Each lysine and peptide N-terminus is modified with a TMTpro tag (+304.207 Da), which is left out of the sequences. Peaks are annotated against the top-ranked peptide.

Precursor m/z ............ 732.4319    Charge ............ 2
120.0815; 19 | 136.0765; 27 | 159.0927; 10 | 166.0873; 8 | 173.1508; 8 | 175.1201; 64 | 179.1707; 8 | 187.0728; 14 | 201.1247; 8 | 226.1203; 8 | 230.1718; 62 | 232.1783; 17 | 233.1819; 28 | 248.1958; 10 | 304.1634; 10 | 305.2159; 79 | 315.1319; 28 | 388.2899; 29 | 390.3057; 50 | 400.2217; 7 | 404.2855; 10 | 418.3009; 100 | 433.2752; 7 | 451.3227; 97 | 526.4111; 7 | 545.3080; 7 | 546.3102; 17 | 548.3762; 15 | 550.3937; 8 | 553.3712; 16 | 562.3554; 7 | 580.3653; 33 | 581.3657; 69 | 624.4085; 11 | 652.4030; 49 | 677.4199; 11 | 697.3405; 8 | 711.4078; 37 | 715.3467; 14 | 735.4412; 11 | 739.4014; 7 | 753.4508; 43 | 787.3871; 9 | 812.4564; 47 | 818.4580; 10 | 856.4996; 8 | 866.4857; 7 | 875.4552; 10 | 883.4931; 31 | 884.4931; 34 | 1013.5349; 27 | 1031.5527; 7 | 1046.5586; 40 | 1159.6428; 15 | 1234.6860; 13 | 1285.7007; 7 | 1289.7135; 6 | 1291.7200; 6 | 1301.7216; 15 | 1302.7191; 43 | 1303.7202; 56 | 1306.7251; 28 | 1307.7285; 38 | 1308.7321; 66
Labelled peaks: y1 +K 451.3227 | y2 +E 580.3653 | y3 +M 711.4078 | y4 +T 812.4564 | y5 +A 883.4931 | y6 +Y 1046.5586 | b1 +L 418.3009 | b2 +Y 581.3657 | b3 +A 652.4030 | b4 +T 753.4508 | b5 +M 884.4931 | b6 +E 1013.5349 | y2-H2O 562.3554 | b4-H2O 735.4412 | b5-H2O 866.4857 | a1 390.3057 | a2 553.3712 | a3 624.4085 | a5 856.4996 | imm Y 136.0765 | intact tag 305.2159
Assignment: LYATMEK
ID confidence: 99%
Other contenders: -
Modified residues: only the fixed ones | Share of listed intensity explained: 51% | Observed mass: 1462.849 Da

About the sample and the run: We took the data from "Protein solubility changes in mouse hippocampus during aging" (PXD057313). In terms of species, the sample is from Mus musculus. Sample conditions: run type: fraction series; material: hippocampus; fraction: 13. Digest: trypsin. How were the spectra acquired? On Orbitrap Exploris 480, using HCD.